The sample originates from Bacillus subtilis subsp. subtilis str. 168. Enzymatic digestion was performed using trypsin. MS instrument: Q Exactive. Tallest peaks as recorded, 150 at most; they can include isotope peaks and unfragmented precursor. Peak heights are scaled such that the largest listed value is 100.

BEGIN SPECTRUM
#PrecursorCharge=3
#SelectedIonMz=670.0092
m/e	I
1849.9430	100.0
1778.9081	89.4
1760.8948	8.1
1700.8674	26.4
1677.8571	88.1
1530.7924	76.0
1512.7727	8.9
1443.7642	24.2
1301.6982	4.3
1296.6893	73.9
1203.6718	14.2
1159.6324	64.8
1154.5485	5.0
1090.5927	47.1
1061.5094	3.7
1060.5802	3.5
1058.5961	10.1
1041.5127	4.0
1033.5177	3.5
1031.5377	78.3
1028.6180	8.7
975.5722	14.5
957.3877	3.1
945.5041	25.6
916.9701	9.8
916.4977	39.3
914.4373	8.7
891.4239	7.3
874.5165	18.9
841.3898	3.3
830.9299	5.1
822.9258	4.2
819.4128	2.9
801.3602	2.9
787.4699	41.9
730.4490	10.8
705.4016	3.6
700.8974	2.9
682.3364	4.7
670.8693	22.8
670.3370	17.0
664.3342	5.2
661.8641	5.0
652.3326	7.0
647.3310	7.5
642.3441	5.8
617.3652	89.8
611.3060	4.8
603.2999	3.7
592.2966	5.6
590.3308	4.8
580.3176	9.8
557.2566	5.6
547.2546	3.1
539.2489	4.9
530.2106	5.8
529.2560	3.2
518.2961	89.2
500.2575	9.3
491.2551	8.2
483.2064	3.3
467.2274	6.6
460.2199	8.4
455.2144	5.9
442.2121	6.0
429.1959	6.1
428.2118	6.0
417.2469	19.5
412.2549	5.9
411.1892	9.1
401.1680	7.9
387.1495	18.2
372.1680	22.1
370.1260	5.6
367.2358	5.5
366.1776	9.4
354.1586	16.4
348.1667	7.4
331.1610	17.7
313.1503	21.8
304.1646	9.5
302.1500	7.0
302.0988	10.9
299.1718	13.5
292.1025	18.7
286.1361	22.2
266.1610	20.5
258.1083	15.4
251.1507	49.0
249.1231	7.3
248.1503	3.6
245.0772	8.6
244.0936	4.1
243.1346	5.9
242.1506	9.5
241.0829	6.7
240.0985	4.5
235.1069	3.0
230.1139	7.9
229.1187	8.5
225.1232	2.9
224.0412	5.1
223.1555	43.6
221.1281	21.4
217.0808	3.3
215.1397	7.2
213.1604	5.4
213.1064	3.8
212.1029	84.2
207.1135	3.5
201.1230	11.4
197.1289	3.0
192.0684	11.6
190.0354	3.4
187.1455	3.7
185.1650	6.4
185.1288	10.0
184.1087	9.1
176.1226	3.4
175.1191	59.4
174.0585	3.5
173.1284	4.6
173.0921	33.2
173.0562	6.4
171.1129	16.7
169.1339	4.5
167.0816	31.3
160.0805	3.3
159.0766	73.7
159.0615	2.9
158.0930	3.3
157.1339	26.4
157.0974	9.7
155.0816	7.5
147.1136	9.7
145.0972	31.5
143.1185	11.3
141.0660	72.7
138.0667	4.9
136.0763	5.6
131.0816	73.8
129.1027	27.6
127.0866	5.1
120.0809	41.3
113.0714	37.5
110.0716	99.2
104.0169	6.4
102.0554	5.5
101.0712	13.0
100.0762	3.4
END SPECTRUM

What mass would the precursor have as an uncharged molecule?
2007.006 Da [(m/z − 1.00728) × 3].

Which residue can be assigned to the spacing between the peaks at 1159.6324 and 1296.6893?
gap=137.0569; residue=histidine (H); residue mass=137.0589

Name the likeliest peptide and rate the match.
GTATFSFHKDEGIVTLER
Posterior probability: 0.99
Close rivals: -

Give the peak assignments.
1849.9430: y16; 110.0716: Imm-H; 617.3652: y5; 1778.9081: y15; 518.2961: y4; 1677.8571: y14; 212.1029: b3-H2O; 1031.5377: y9; 1530.7924: y13; 1296.6893: y11; 131.0816: a2; 159.0766: b2; 141.0660: b2-H2O; 1159.6324: y10; 175.1191: y1; 787.4699: y7; 120.0809: Imm-F; 173.0921: TA internal; 145.0972: TA-CO internal; 1443.7642: y12; 372.1680: SFH internal; 313.1503: b4-H2O; 221.1281: TF-CO internal; 266.1610: HK internal; 417.2469: y3; 331.1610: b4; 171.1129: GI internal; 354.1586: SFH-H2O internal; 201.1230: VT internal; 143.1185: GI-CO internal; 302.0988: DEG internal; 730.4490: y6; 916.9701: y16-NH3++; 580.3176: y10++; 304.1646: y2; 1512.7727: y13-H2O; 245.0772: DE internal; 460.2199: b5-H2O; 1760.8948: y15-H2O; 230.1139: b3; 155.0816: TA-H2O internal; 249.1231: TF internal; 215.1397: TL internal; 185.1650: IV-CO internal; 243.1346: LE internal; 102.0554: Imm-E; 213.1604: IV internal; 664.3342: p-NH3+++; 830.9299: y14-NH3++; 173.1284: VT-CO internal; 213.1064: b3-H2O 13C; 187.1455: TL-CO internal; 207.1135: FS-CO internal; 176.1226: y1 13C; 160.0805: b2 13C; 158.0930: y1-NH3; 217.0808: DE-CO internal; 547.2546: b6-H2O; 235.1069: FS internal; 197.1289: TL-H2O internal; 225.1232: LE-H2O internal